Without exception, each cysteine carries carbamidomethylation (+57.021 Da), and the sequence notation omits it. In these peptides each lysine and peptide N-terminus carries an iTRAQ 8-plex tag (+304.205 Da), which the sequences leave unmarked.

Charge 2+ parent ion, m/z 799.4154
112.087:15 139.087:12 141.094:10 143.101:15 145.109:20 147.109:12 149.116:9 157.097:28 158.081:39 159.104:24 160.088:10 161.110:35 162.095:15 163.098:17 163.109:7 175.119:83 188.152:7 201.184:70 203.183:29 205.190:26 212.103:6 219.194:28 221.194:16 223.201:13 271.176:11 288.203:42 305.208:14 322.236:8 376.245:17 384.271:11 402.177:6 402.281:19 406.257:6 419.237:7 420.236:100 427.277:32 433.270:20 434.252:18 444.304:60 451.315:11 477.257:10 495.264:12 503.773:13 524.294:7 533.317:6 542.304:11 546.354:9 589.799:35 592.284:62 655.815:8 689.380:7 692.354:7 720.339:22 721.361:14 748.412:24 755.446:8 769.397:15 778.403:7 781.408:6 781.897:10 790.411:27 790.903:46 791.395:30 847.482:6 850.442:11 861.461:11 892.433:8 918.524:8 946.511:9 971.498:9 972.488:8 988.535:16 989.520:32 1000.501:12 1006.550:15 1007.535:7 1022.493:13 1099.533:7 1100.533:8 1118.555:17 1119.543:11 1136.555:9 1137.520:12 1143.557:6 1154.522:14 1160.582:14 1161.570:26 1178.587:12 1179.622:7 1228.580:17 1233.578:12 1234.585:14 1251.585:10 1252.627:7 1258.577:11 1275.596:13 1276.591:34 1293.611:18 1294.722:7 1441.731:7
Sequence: DGDQATFDRLR
Chance of being right: 0.99
Modified residues: only the fixed ones | Formula: C60[13C]7H108N21[15N]O23 | Error: -0.0 ppm | Share of listed intensity explained: 46% | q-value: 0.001 | Source protein: Protein fucoxanthin chlorophyll a/c protein (PTTT1_LOCUS50574, A0A8J9X892) | Protein positions: 55-65 | Neutral mass: 1596.816 Da | Order taken from the database: F7-D8
Fragment assignments: 112.09 -> Imm-R-17 | 175.12 -> y(1) | 271.18 -> y(2)-17 | 288.20 -> y(2) | 420.24 -> b(1) | 427.28 -> y(3)-17 | 444.30 -> y(3) | 477.26 -> b(2) | 495.26 -> y(8)-17^2 | 503.77 -> y(8)^2 | 542.30 -> y(4)-17 | 589.80 -> y(10)^2 | 592.28 -> b(3) | 655.82 -> b(9)^2 | 689.38 -> y(5)-17 | 692.35 -> a(4) | 720.34 -> b(4) | 790.41 -> p-18^2 | 790.90 -> p-17^2 | 791.40 -> b(5) | 861.46 -> y(7)-17 | 892.43 -> b(6) | 988.54 -> y(8)-18 | 989.52 -> y(8)-17 | 1006.55 -> y(8) | 1137.52 -> b(8)-17 | 1154.52 -> b(8) | 1160.58 -> y(10)-18 | 1161.57 -> y(10)-17 | 1178.59 -> y(10) | 1293.61 -> b(9)-17

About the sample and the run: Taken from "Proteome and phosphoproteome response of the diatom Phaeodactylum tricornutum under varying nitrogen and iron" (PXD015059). Sample: Phaeodactylum tricornutum. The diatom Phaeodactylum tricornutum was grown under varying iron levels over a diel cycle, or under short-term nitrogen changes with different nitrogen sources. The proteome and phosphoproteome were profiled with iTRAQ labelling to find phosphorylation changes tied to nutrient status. The sample: material: cells. Digestion enzyme: trypsin. MS instrument: LTQ Orbitrap Velos.